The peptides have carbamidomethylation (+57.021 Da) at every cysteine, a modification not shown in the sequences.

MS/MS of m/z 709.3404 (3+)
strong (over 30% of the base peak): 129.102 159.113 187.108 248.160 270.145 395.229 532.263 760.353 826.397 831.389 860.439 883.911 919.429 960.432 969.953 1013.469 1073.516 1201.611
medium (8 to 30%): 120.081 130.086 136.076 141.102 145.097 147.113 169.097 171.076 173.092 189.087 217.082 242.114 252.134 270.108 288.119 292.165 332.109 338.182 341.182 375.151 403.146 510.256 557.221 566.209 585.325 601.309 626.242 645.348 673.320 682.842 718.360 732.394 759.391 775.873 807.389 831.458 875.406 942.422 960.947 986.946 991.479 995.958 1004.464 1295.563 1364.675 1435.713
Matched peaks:
969.953,y_17++
1013.469,y_18++
883.911,y_15++
1073.516,y_9
159.113,a_2
960.432,y_8
129.102,y_1-H2O
919.429,y_16++
187.108,b_2
831.389,y_7
826.397,y_14++
395.229,y_3
1201.611,y_10
248.160,y_2
270.145,b_3-H2O
760.353,y_6
147.113,y_1
288.119,TAD internal
145.097,TA-CO internal
403.146,ADTD internal
510.256,y_4
775.873,y_13++
718.360,y_12++
1364.675,y_11
673.320,y_5
173.092,TA internal
120.081,imm(F)
1004.464,y_18-H2O++
136.076,imm(Y)
171.076,ST-H2O internal
292.165,YK internal
189.087,ST internal
270.108,TAD-H2O internal
601.309,y_10++
217.082,DT internal
169.097,b_2-H2O
960.947,y_17-H2O++
332.109,DTD internal
130.086,y_1-NH3
942.422,y_8-H2O
682.842,y_11++
1435.713,y_12
375.151,STAD internal
341.182,b_4-H2O
Suggested sequence: VSTADTDAYKIEASYDFTK with an M+1 precursor (90%)
PTMs: none | Share of listed intensity explained: 84% | Stretches of unproven order: none

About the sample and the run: Species listed for the study: Sulfurospirillum multivorans and Sulfurospirillum cavolei NBRC 109482. The sample: material: cells; extract: crude extract, short SDS gel cleanup. Cleavage enzyme: trypsin. Mass spectrometer: Orbitrap Fusion. Fragmentation method: HCD.